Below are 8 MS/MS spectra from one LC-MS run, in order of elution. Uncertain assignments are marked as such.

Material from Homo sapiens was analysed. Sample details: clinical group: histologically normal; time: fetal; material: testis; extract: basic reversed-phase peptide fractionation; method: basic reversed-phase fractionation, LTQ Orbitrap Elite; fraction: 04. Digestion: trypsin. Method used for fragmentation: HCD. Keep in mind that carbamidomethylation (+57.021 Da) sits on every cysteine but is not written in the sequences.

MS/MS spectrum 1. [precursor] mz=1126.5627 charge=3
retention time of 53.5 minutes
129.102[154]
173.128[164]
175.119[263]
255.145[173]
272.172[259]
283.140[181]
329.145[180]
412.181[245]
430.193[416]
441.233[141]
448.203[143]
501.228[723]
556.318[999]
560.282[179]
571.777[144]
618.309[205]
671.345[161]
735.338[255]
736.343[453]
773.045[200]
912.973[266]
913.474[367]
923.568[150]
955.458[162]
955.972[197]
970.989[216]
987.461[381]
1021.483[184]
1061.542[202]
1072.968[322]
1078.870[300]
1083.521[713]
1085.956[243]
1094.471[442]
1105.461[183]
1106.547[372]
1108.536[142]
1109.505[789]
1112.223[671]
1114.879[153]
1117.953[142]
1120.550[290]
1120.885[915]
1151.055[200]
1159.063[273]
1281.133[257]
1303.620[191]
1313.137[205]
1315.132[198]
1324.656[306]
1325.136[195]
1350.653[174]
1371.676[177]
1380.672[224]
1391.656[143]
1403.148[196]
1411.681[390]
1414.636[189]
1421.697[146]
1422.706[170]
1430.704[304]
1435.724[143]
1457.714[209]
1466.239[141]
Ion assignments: {"175.119": "y1 +R", "272.172": "y2 +P", "556.318": "y5 +VGQ", "671.345": "y6 +D", "571.777": "y10++", "912.973": "y15++", "1159.063": "y19++", "1380.672": "y23++", "448.203": "b4", "618.309": "b6 +AV", "1061.542": "b10", "1411.681": "b24++", "255.145": "y2-NH3", "1315.132": "y22-H2O++", "1371.676": "y23-H2O++", "329.145": "b3-H2O", "430.193": "b4-H2O", "501.228": "b5-H2O", "1281.133": "b22-NH3++", "1120.550": "precursor-H2O+++", "1120.885": "precursor-NH3+++", "283.140": "internal GQP", "913.474": "y15++ isotope"}
Likeliest peptide: (+43.01)-TTTTAVISKDFTEDRIWLNGREEDVGQPR
P(correct): 90%
Theoretical neutral mass: 3376.6648 Da
Mass error: +0.4 ppm
Backbone bonds with an ion: 9 of 28
Order not shown by the fragments: T1-T4, A5-V6, I7-D10, F11-D14, R15-N19, G20-E23, V25-Q27

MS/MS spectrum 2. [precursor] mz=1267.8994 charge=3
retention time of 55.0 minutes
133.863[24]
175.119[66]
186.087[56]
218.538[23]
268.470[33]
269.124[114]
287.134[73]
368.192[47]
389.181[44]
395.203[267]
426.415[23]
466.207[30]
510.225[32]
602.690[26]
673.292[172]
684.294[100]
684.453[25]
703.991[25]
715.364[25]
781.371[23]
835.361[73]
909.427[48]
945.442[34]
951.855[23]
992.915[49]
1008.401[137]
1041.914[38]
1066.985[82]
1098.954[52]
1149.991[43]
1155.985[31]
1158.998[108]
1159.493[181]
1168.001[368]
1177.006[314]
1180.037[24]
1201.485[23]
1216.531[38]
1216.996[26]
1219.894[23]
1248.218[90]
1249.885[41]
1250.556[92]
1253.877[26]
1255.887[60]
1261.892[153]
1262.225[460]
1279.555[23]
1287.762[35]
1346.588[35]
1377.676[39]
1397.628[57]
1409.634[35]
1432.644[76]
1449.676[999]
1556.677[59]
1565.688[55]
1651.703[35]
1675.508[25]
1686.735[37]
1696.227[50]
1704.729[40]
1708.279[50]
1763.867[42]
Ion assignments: {"175.119": "y1 +R", "395.203": "y3 +GY", "510.225": "y4 +D", "673.292": "y5 +Y", "1008.401": "y8 +GYD", "835.361": "y14++", "992.915": "y17++ +AED", "1177.006": "y20++ +PRD", "1449.676": "b13", "909.427": "b16++ +PRD", "1066.985": "b19++ +AED", "1397.628": "b25++", "1651.703": "y14-H2O", "1041.914": "y18-NH3++", "1168.001": "y20-H2O++", "1432.644": "b13-NH3", "1556.677": "b28-NH3++", "1261.892": "precursor-H2O+++", "1262.225": "precursor-NH3+++", "684.294": "internal PRDAED"}
Likeliest peptide: RGGPPFAFVEFEDPRDAEDAVYGRDGYDYDGYR
P(correct): 90%
Theoretical neutral mass: 3800.6768 Da
Mass error: -0.1 ppm
Backbone bonds with an ion: 8 of 32
Order not shown by the fragments: R1-D13, P14-D16, A17-D19, A20-D25, G26-D28, G31-Y32

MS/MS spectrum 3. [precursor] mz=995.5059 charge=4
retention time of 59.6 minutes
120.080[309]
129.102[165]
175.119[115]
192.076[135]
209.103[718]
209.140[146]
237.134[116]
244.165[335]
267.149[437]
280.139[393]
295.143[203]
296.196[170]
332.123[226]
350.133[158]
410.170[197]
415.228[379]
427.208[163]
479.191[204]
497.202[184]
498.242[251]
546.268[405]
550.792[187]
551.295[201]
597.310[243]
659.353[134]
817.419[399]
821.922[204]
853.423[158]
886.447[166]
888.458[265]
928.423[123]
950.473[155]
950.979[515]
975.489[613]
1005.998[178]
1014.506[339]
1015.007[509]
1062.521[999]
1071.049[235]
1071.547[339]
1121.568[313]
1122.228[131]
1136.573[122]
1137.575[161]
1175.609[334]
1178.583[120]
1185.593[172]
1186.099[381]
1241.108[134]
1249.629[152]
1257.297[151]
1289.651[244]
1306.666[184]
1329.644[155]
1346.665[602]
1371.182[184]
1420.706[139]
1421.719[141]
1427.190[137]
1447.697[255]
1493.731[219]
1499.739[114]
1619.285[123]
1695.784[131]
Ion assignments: {"175.119": "y1 +R", "550.792": "y10++", "821.922": "y15++", "886.447": "y16++ +E", "950.473": "y17++ +Q", "1014.506": "y18++ +Q", "1071.049": "y19++ +L", "1121.568": "y20++ +T", "1185.593": "y21++ +Q", "1249.629": "y22++ +Q", "1257.297": "y33+++", "209.103": "b2 +AH", "280.139": "b3 +A", "427.208": "b4 +F", "498.242": "b5 +A", "597.310": "b6 +V", "853.423": "b8 +QQ", "1005.998": "y18-NH3++", "1062.521": "y19-NH3++", "1241.108": "y22-NH3++", "120.080": "imm(F)", "551.295": "y10++ isotope", "950.979": "y17++ isotope", "1015.007": "y18++ isotope", "1071.547": "y19++ isotope", "1186.099": "y21++ isotope"}
Likeliest peptide: AHAFAVQQKEQELQQTLQQEQSVLDQLRGEAEAAR as its M+1 isotope
P(correct): 45%
Also possible: AHAFAVQQKEQELQQ(+0.98)TLQQEQSVLDQLRGEAEAAR (20%); AHAFAVQQKEQELQ(+0.98)QTLQQEQSVLDQLRGEAEAAR (15%); AHAFAVQQKEQ(+0.98)ELQQTLQQEQSVLDQLRGEAEAAR (5%)

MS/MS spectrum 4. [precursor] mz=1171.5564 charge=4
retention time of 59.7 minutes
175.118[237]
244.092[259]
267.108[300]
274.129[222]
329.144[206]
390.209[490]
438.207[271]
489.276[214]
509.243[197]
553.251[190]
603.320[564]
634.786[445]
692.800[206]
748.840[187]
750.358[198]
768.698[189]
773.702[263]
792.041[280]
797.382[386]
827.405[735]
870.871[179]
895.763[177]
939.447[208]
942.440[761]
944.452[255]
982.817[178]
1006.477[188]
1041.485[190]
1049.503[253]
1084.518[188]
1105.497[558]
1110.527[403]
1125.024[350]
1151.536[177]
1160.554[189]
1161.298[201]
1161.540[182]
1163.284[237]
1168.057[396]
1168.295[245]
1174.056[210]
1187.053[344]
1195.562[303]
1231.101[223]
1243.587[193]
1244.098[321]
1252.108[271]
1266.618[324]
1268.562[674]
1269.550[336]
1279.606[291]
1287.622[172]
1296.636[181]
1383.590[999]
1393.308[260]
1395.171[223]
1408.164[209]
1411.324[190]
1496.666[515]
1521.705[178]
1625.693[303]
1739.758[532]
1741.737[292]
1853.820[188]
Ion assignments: {"175.118": "y1 +R", "390.209": "y3 +NT", "489.276": "y4 +V", "603.320": "y5 +N", "827.405": "y7 +SH", "942.440": "y8 +D", "1105.497": "y9 +Y", "553.251": "y9++", "1268.562": "y10 +Y", "634.786": "y10++", "1383.590": "y11 +D", "1496.666": "y12 +L", "748.840": "y12++", "1625.693": "y13 +E", "1739.758": "y14 +N", "438.207": "b3 +(+43.01)-KHE", "509.243": "b4 +A", "939.447": "b16++", "773.702": "b20+++", "1195.562": "b21++ +A", "797.382": "b21+++", "1252.108": "b22++ +I", "1287.622": "b23++ +A", "944.452": "b25+++ +QE", "1174.056": "y20-H2O++", "1266.618": "y22-NH3++", "1395.171": "y24-NH3++", "1151.536": "b20-NH3++", "1187.053": "b21-NH3++", "1243.587": "b22-NH3++", "244.092": "internal QD", "267.108": "internal HE", "329.144": "internal AQE", "1244.098": "b22-NH3++ isotope"}
Likeliest peptide: (+43.01)-KHEAFESDLAAHQDRVEQIAAIAQELNELDYYDSHNVNTR
P(correct): 99%
Theoretical neutral mass: 4682.2022 Da
Mass error: -1.2 ppm
Backbone bonds with an ion: 20 of 39
Order not shown by the fragments: K1-E3, F5-V16, E17-A20, Q24-E25, S34-H35, N38-T39

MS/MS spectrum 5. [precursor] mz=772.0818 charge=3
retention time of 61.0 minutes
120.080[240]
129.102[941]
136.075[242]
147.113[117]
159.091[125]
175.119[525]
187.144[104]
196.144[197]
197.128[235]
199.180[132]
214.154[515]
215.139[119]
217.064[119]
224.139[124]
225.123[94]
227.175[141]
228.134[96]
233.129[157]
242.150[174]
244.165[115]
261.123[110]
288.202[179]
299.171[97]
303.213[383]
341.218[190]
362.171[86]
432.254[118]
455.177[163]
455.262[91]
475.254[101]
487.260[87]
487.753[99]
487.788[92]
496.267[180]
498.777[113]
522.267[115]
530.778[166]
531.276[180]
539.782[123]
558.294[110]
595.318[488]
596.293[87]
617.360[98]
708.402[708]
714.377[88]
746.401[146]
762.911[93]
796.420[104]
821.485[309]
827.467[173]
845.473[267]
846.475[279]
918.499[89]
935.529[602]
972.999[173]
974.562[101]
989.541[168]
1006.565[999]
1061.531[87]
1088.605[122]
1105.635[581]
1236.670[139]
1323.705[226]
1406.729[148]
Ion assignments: {"175.119": "y1 +R", "303.213": "y2 +K", "432.254": "y3 +E", "595.318": "y4 +Y", "708.402": "y5 +L", "821.485": "y6 +L", "935.529": "y7 +N", "1006.565": "y8 +A", "1105.635": "y9 +V", "1236.670": "y10 +M", "1323.705": "y11 +S", "972.999": "y16++", "242.150": "b2 +QI", "496.267": "b8++", "539.782": "b9++ +S", "918.499": "y7-NH3", "989.541": "y8-NH3", "1088.605": "y9-NH3", "224.139": "b2-H2O", "225.123": "b2-NH3", "714.377": "b6-NH3", "827.467": "b7-NH3", "487.260": "b8-H2O++", "487.753": "b8-NH3++", "1061.531": "b9-NH3", "530.778": "b9-H2O++", "596.293": "b10-H2O++", "214.154": "a2", "187.144": "internal TL-CO", "197.128": "internal TL-H2O", "199.180": "internal LL-CO", "215.139": "internal TL", "227.175": "internal LL", "228.134": "internal NL", "233.129": "internal PY-CO", "261.123": "internal PY", "299.171": "internal ANL", "341.218": "internal NLL", "362.171": "internal PYT", "475.254": "internal PYTL", "136.075": "imm(Y)", "531.276": "b9-H2O++ isotope"}
Likeliest peptide: QIKPYTLM(+15.99)SMVANLLYEKR
P(correct): 99%
Theoretical neutral mass: 2313.2225 Da
Mass error: +0.5 ppm
Backbone bonds with an ion: 13 of 18
Order not shown by the fragments: Q1-I2, P4-M8

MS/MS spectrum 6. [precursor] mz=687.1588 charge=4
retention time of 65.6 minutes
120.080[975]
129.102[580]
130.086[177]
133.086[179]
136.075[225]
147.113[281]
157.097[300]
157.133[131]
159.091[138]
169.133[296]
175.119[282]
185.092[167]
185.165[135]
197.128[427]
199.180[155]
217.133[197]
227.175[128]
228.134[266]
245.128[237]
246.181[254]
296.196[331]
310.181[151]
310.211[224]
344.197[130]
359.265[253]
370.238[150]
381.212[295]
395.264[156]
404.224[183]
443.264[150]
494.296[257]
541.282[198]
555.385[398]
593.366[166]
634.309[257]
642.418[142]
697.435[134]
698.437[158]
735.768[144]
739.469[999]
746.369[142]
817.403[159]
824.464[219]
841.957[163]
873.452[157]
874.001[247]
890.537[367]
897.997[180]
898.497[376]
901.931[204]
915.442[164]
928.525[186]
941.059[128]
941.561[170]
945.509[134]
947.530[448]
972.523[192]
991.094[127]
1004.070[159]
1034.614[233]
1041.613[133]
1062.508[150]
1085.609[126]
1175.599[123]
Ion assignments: {"147.113": "y1 +K", "246.181": "y2 +V", "359.265": "y3 +L", "555.385": "y5 +PV", "642.418": "y6 +S", "739.469": "y7 +P", "370.238": "y7++", "890.537": "y16++", "941.059": "y17++ +T", "245.128": "b2 +FP", "344.197": "b3 +V", "443.264": "b4 +V", "897.997": "b16++", "947.530": "b17++ +V", "1004.070": "b18++ +I", "129.102": "y1-H2O", "130.086": "y1-NH3", "217.133": "a2", "296.196": "internal PVV", "310.211": "internal VIP", "381.212": "internal PSPV", "395.264": "internal PVVV", "494.296": "internal PSPVL", "593.366": "internal PSPVLV", "120.080": "imm(F)", "898.497": "b16++ isotope", "941.561": "y17++ isotope"}
Likeliest peptide: FPVVVHSVTPSLRDFLVIPSPVLVK
P(correct): 98%
Theoretical neutral mass: 2744.5993 Da
Mass error: +2.5 ppm
Backbone bonds with an ion: 13 of 24
Order not shown by the fragments: F1-P2, V5-V8, P10-L16, P21-V22

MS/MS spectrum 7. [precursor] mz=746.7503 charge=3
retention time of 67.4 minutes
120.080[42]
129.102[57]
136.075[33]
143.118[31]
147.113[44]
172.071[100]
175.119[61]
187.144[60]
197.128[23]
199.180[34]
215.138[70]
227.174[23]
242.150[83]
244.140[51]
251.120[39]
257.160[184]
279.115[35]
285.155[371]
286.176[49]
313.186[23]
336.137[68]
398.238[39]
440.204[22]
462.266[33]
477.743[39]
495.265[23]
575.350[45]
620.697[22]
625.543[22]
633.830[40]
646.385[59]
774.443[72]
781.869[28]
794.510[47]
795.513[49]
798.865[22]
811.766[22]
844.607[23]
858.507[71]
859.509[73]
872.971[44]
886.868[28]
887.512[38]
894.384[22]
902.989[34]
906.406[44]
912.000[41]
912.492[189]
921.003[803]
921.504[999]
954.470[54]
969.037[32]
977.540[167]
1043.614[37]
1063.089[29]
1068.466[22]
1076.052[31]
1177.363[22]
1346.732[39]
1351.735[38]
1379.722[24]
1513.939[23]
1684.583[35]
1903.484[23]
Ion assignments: {"175.119": "y1 +R", "462.266": "y4 +LSS", "575.350": "y5 +L", "646.385": "y6 +A", "774.443": "y7 +Q", "1346.732": "y13", "921.003": "y18++", "977.540": "y19++ +L", "172.071": "b2 +(+43.01)-AG", "285.155": "b3 +L", "398.238": "b4 +L", "244.140": "y2-H2O", "912.000": "y18-H2O++", "912.492": "y18-NH3++", "969.037": "y19-NH3++", "257.160": "a3", "199.180": "internal LL-CO", "227.174": "internal LL", "242.150": "internal IQ", "313.186": "internal AIQ", "495.265": "internal PSGPR", "136.075": "imm(Y)", "921.504": "y18++ isotope"}
Likeliest peptide: (+43.01)-AGLLPSGPRPGYAAIQALLSSR
P(correct): 90%
Theoretical neutral mass: 2237.2280 Da
Mass error: +0.5 ppm
Backbone bonds with an ion: 9 of 21
Order not shown by the fragments: A1-G2, P5-R9, P10-I15, L19-S21

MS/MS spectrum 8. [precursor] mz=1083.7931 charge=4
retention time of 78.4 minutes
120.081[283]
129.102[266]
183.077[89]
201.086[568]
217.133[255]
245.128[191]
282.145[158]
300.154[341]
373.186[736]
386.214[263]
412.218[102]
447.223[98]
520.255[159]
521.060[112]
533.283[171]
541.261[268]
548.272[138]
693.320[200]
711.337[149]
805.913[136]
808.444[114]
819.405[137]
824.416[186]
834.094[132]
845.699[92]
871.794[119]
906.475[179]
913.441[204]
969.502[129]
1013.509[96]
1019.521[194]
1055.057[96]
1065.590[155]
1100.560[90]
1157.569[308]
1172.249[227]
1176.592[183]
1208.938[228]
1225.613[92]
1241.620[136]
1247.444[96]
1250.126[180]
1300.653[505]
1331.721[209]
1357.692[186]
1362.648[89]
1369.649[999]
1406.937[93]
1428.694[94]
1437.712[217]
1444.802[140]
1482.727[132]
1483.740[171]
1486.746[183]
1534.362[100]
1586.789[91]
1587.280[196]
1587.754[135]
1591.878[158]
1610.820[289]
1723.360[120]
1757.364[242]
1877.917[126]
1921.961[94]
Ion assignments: {"386.214": "y3 +PNR", "533.283": "y4 +F", "808.444": "y6 +FK", "1100.560": "y8 +YE", "1157.569": "y9 +G", "1369.649": "y11 +PD", "1482.727": "y12 +L", "1610.820": "y13 +K", "805.913": "y13++", "1019.521": "y17++", "1055.057": "y18++ +A", "1176.592": "y20++ +DQ", "1250.126": "y21++ +F", "1300.653": "y22++ +T", "1486.746": "y25++ +VCI", "1586.789": "y27++ +AE", "201.086": "b2 +EA", "300.154": "b3 +V", "447.223": "b4 +F", "819.405": "b7 +PFQ", "1241.620": "y21-NH3++", "1428.694": "y24-NH3++", "183.077": "b2-H2O", "282.145": "b3-H2O", "217.133": "internal FP-CO", "245.128": "internal FP", "373.186": "internal PFQ", "412.218": "internal PGSVA", "520.255": "internal FPFQ", "541.261": "internal PGSVAE", "120.081": "imm(F)", "1483.740": "y12 isotope", "1587.280": "y27++ isotope"}
Likeliest peptide: EAVFPFQPGSVAEVCITFDQANLTVKLPDGYEFKFPNR as its M+1 isotope
P(correct): 90%
Theoretical neutral mass: 4330.1409 Da
Backbone bonds with an ion: 19 of 37
Order not shown by the fragments: E1-A2, P5-Q7, P8-V11, A12-E13, V14-I16, D19-Q20, N22-V25, P28-D29, Y31-E32, F33-K34, P36-R38